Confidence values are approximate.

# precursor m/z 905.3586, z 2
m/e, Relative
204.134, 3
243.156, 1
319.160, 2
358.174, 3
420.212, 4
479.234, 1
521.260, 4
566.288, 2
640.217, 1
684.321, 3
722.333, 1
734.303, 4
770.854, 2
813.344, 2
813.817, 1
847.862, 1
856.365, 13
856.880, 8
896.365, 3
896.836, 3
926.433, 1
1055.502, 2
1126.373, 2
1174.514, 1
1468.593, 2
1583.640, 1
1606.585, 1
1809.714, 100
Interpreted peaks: {"204.13": "y2", "319.16": "y3", "358.17": "b3", "420.21": "y4", "521.26": "y5", "684.32": "y6", "856.37": "precursor-H3PO4++", "896.37": "precursor-H2O++", "896.84": "precursor-NH3++", "926.43": "y8", "1055.50": "y9", "1126.37": "b9", "1583.64": "y14-H3PO4", "1606.59": "b13", "1809.71": "precursor"}
ID: KNDS[+79.9663]DDELEYTTDGK, secure
Modified residues: phosphorylation on S4 | Monoisotopic mass: 1808.6989 Da | Precursor mass error: +2.0 ppm | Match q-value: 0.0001 | Measured neutral mass: 1808.703 Da

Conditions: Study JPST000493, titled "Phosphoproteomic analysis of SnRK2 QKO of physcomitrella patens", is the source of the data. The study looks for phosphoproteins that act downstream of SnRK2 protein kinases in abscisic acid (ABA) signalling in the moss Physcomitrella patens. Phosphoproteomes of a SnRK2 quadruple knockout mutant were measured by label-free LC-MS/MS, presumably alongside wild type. The protein sample was treated with trypsin for digestion. The instrument used was TripleTOF 5600.